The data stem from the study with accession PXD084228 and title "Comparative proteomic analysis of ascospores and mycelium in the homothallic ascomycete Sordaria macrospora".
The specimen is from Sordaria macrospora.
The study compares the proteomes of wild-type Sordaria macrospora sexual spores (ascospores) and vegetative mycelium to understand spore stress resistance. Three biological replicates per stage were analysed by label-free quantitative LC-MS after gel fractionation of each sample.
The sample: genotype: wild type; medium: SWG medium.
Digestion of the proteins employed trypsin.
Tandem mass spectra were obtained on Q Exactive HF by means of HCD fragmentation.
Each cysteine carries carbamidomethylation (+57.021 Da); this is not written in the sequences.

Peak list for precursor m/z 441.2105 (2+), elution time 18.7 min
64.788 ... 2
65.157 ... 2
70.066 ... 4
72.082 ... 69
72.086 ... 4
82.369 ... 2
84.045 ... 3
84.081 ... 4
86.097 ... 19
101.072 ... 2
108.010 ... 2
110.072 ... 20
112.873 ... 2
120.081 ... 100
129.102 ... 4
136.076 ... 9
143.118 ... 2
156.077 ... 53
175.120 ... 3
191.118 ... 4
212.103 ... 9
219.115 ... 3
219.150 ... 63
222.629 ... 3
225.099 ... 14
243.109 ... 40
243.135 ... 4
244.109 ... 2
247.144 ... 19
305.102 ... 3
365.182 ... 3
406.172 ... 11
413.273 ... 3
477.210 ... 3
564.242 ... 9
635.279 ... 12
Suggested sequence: VFASAYSH
Estimated confidence: secure
Modified residues: none
Elemental formula: C41H56N10O12
Precursor mass error: -1.7 ppm
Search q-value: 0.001
Organism: Sordaria macrospora
Observed mass: 880.406 Da
Peptide ends: one end was not made by the enzyme
Assignments: {"imm(V)": 72.08, "imm(H)": 110.07, "imm(F)": 120.08, "imm(Y)": 136.08, "y1": 156.08, "int(FA-CO)": 191.12, "int(FA)": 219.12, "a2": 219.15, "y2-H2O": 225.10, "y2": 243.11, "b2": 247.14, "y3": 406.17, "y4": 477.21, "y5": 564.24, "y6": 635.28}